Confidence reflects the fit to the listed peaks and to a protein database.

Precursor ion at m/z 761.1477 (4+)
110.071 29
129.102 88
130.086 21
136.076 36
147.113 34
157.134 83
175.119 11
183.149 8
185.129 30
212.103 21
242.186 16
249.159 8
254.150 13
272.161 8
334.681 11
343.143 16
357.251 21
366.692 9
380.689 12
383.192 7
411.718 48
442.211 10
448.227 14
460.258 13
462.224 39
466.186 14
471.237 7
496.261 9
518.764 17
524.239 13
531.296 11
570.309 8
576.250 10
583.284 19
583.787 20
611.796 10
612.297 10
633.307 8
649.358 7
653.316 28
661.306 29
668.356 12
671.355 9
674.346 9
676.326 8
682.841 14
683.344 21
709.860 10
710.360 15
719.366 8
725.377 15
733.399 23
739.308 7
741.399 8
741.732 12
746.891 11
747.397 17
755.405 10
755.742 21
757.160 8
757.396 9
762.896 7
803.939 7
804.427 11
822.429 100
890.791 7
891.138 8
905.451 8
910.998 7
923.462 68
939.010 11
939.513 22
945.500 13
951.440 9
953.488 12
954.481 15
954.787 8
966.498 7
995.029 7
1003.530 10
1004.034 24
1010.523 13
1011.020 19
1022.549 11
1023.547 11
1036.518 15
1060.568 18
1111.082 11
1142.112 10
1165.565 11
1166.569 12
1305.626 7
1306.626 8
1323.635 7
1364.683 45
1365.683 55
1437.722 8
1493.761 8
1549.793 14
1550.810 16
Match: ALSDHHVYLEGTLLKPNMVTPGHACPIK
Probability correct: 0.99
Modifications: none | Formula: C136H217N37O38S2 | Theoretical neutral mass: 3040.5627 Da | Error: -0.3 ppm | Bond coverage: 20 of 27 | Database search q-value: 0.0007 | Neutral mass: 3040.562 Da | Order not fixed by the main ion series: A1-L2, D4-H5, P16-M18, V19-T20, P26-I27
Annotated peaks: 110.071 is immonium H, 129.102 is y1-H2O, 130.086 is y1-NH3, 136.076 is immonium Y, 147.113 is y1, 157.134 is a2, 185.129 is b2, 212.103 is internal PN, 242.186 is y2-H2O, 254.150 is b3-H2O, 272.161 is b3, 334.681 is y6++, 343.143 is internal PNM, 357.251 is y3, 380.689 is b7++, 411.718 is y8++, 442.211 is internal PNMV, 460.258 is y4, 462.224 is b8++, 466.186 is internal PGHAC, 471.237 is internal KPNM, 518.764 is b9++, 524.239 is b5, 531.296 is y5, 583.284 is b10++, 583.787 is b10++ iso1, 611.796 is b11++, 612.297 is b11++ iso1, 633.307 is a6, 653.316 is b12-H2O++, 661.306 is b6, 668.356 is y6, 682.841 is y13++, 683.344 is y13++ iso1, 709.860 is b13-H2O++, 710.360 is b13-H2O++ iso1, 725.377 is y7, 746.891 is y14++, 747.397 is y14++ iso1, 822.429 is y8, 939.010 is y18++, 939.513 is y18++ iso1, 995.029 is y19-NH3++, 1003.530 is y19++, 1004.034 is y19++ iso1, 1010.523 is b18++, 1011.020 is b18++ iso1, 1022.549 is y10, 1023.547 is y10 iso1, 1036.518 is b9, 1165.565 is b10, 1166.569 is b10 iso1, 1305.626 is b12-H2O, 1306.626 is b12-H2O iso1, 1323.635 is b12, 1364.683 is y13, 1365.683 is y13 iso1, 1549.793 is b14, 1550.810 is b14 iso1

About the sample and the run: Organisms in this study: Homo sapiens and Mus musculus. Experimental condition: strain: C57BL/6; material: cerebellum; genotype: wild type; extract: whole tissue lysate (8 M urea); method: Orbitrap Exploris 480. Protease for the digest: trypsin. Precursors were fragmented using HCD.